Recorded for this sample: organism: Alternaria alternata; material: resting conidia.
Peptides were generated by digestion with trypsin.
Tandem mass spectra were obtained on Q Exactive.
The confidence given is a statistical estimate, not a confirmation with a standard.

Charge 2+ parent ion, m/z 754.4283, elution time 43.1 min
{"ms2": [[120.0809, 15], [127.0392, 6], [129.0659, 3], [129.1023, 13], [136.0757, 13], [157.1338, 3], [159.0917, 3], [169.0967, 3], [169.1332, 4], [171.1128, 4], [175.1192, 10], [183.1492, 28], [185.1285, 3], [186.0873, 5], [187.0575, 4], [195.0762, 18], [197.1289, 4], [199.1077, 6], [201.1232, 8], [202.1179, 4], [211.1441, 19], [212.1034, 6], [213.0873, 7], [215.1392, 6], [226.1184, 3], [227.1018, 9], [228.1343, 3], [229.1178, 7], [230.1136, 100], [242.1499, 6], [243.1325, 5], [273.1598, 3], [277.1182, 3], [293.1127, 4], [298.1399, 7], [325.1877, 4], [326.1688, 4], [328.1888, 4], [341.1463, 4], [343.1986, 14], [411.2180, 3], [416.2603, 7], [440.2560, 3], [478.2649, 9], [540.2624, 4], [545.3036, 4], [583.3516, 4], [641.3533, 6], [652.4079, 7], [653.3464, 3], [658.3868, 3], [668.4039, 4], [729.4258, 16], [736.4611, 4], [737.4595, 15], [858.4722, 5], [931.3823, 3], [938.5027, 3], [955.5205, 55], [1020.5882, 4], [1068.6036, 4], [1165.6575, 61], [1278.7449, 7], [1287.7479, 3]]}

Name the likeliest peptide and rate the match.
1) TQLPIPEALELQR, 99%

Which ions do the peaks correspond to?
int AL-CO (157.1338), y1 (175.1192), int LP-CO (183.1492), int AL (185.1285), int PE-CO (199.1077), a2 (202.1179), int LP (211.1441), b2-H2O (212.1034), b2-NH3 (213.0873), int LE-CO (215.1392), int PE (227.1018), b2 (230.1136), int QL (242.1499), int LE (243.1325), int PEA (298.1399), b3-H2O (325.1877), b3-NH3 (326.1688), b3 (343.1986), y3 (416.2603), y8²⁺ (478.2649), int PEALE (540.2624), y4 (545.3036), int PEALEL (653.3464), y5 (658.3868), y6 (729.4258), y7 (858.4722), y8-NH3 (938.5027), y8 (955.5205), y9 (1068.6036), y10 (1165.6575), y11 (1278.7449)

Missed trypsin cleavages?
It has none.

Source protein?
Nephrocystin 3-like N-terminal domain-containing protein (CC77DRAFT_972484, A0A177D8A3, Alternaria alternata), residues 962 to 974 (not unique: other genes encoding it, 1).